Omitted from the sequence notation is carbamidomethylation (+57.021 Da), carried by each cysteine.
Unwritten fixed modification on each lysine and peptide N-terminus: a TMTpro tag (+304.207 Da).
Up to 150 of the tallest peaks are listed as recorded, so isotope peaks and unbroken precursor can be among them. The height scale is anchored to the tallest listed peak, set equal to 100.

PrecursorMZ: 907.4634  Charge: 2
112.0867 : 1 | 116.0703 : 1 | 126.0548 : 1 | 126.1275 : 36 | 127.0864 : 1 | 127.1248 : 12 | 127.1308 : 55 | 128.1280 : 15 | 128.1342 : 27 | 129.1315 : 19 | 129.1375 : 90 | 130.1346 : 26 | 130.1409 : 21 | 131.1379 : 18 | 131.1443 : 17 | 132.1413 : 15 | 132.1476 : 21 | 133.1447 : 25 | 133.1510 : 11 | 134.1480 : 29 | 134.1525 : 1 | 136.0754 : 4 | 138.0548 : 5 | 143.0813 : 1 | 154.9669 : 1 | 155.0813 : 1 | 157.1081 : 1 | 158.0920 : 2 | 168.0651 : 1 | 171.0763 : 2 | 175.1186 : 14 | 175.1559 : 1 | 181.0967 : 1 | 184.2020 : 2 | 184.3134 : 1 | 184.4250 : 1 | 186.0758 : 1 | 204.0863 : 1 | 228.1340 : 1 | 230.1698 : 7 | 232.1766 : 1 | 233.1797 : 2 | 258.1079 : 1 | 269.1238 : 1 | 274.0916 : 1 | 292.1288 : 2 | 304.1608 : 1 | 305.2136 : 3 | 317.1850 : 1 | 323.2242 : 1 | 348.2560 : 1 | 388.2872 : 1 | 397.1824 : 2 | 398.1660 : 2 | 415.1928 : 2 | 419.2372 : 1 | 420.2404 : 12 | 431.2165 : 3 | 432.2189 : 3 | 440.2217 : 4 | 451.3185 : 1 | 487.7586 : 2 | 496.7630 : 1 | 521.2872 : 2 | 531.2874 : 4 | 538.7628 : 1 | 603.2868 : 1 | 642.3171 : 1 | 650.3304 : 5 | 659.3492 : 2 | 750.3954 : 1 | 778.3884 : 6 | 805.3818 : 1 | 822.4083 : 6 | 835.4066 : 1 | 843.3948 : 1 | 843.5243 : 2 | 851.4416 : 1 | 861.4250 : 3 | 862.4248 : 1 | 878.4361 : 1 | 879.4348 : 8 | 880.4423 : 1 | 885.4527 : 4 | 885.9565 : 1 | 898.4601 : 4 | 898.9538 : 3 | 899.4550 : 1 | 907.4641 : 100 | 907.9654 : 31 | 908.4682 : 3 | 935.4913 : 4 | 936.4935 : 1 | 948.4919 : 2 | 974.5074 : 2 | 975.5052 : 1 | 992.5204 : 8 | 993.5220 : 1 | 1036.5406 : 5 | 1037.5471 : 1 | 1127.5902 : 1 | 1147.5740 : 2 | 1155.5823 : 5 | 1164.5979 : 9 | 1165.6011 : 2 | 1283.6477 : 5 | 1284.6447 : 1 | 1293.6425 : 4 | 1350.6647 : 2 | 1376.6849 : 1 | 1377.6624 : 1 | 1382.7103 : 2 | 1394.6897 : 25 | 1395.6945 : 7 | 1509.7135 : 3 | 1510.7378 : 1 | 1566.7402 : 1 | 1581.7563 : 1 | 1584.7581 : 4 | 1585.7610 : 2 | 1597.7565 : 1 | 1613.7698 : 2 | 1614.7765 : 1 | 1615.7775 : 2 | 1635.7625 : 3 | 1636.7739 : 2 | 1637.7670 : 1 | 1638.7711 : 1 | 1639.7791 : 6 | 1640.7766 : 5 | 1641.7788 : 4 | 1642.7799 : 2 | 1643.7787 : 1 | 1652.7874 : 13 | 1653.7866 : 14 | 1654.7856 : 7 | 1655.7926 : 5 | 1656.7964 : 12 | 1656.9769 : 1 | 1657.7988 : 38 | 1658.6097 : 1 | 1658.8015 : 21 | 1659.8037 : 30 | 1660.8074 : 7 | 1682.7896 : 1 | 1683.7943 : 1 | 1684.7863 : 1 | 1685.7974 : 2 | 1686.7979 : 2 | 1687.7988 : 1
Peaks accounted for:
112.0867 immonium R-NH3
126.1275 tag reporter
127.1248 tag reporter
127.1308 tag reporter
128.1280 tag reporter
128.1342 tag reporter
129.1315 tag reporter
129.1375 tag reporter
130.1346 tag reporter
130.1409 tag reporter
131.1379 tag reporter
131.1443 tag reporter
132.1413 tag reporter
132.1476 tag reporter
133.1447 tag reporter
133.1510 tag reporter
134.1480 tag reporter
134.1525 tag reporter
136.0754 immonium Y
157.1081 y1-H2O
158.0920 y1-NH3
175.1186 y1
228.1340 internal QV
258.1079 internal EQ
292.1288 internal YQ
304.1608 y2
305.2136 whole tag
415.1928 y3-NH3
420.2404 b1
521.2872 b2
531.2874 y4
642.3171 y5-NH3
650.3304 b3
659.3492 y5
750.3954 a4
778.3884 b4
805.3818 y6-NH3
822.4083 y6
851.4416 a5
861.4250 b5-H2O
862.4248 b5-H2O isotope
879.4348 b5
880.4423 b5 isotope
898.4601 prec-H2O^2
898.9538 prec-H2O^2 isotope
899.4550 prec-H2O^2 2nd isotope
907.4641 prec^2
907.9654 prec^2 isotope
908.4682 prec^2 2nd isotope
935.4913 y7
936.4935 y7 isotope
974.5074 b6-H2O
975.5052 b6-H2O isotope
992.5204 b6
993.5220 b6 isotope
1036.5406 y8
1037.5471 y8 isotope
1127.5902 a7
1147.5740 y9-NH3
1155.5823 b7
1164.5979 y9
1165.6011 y9 isotope
1283.6477 b8
1284.6447 b8 isotope
1293.6425 y10
1376.6849 y11-H2O
1377.6624 y11-NH3
1382.7103 b9
1394.6897 y11
1395.6945 y11 isotope
Possible sequences: {"DTEQTLYQVQER": "99%"}
Calculated monoisotopic mass: 1812.9178 Da
Precursor error: -3.1 ppm
Intensity explained: 73%
Taxon: Homo sapiens
Order taken from the database: none

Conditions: The sample under study is from Homo sapiens. The proteins were cleaved with trypsin. Fragmentation: HCD; instrument: Orbitrap Exploris 480.